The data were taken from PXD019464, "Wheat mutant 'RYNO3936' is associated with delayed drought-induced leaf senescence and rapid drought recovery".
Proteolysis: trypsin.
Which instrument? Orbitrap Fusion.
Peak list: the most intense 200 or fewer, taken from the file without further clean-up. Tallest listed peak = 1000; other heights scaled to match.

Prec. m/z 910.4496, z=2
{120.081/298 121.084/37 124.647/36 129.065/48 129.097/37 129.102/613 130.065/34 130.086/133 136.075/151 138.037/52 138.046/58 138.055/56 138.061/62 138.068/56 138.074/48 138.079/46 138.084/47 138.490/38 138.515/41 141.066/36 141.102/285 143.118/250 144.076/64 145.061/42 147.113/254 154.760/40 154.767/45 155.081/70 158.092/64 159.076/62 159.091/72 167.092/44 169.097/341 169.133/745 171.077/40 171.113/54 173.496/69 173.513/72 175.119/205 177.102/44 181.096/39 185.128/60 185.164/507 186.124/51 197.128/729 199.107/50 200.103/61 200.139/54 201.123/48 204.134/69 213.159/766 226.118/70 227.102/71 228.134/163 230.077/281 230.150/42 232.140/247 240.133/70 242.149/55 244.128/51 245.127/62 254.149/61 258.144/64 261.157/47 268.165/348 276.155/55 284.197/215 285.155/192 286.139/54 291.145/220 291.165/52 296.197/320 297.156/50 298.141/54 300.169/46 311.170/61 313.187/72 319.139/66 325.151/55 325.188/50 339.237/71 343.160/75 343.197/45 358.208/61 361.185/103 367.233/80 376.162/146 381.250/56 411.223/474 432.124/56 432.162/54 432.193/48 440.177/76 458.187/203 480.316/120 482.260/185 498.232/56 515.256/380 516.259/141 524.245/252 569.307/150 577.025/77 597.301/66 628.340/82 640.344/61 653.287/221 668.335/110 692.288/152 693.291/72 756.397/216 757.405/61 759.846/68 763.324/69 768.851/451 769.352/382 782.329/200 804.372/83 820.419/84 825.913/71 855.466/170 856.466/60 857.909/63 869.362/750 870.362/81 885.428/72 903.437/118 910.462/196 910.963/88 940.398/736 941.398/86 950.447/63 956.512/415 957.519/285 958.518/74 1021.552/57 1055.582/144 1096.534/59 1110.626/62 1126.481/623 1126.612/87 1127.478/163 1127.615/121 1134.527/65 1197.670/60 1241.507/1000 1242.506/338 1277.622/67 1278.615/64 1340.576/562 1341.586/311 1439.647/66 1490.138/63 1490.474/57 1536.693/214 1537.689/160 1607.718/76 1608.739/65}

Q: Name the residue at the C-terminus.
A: R (arginine).

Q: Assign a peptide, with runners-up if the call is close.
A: LVAPVVDWASEEYEGR 99%

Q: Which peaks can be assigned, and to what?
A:
136.075 → imm Y
141.066 → internal AS-H2O
141.102 → internal AP-CO
143.118 → internal VA-CO
158.092 → y1-NH3
159.076 → internal AS
159.091 → imm W
169.097 → internal AP
169.133 → internal PV-CO
171.113 → internal VA
175.119 → y1
185.164 → a2
197.128 → internal PV
213.159 → b2
232.140 → y2
268.165 → internal VAP
284.197 → b3
296.197 → internal PVV
361.185 → y3
367.233 → internal VAPV
381.250 → b4
411.223 → internal PVVD
480.316 → b5
524.245 → y4
597.301 → internal PVVDW
653.287 → y5
668.335 → internal PVVDWA
759.846 → y13-H2O²⁺
768.851 → y13²⁺
769.352 → y13²⁺ M+1
782.329 → y6
804.372 → y14²⁺
869.362 → y7
870.362 → y7 M+1
940.398 → y8
941.398 → y8 M+1
1126.481 → y9
1127.478 → y9 M+1
1241.507 → y10
1242.506 → y10 M+1
1340.576 → y11
1341.586 → y11 M+1
1439.647 → y12
1536.693 → y13
1537.689 → y13 M+1
1607.718 → y14

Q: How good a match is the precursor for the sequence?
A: Compared with the calculated m/z (910.4467), the error amounts to +3.2 ppm.

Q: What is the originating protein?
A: Thioredoxin domain-containing protein (CFC21_026491, A0A9R1EKR6), residues 97 to 112; it is shared, with other genes numbering 2.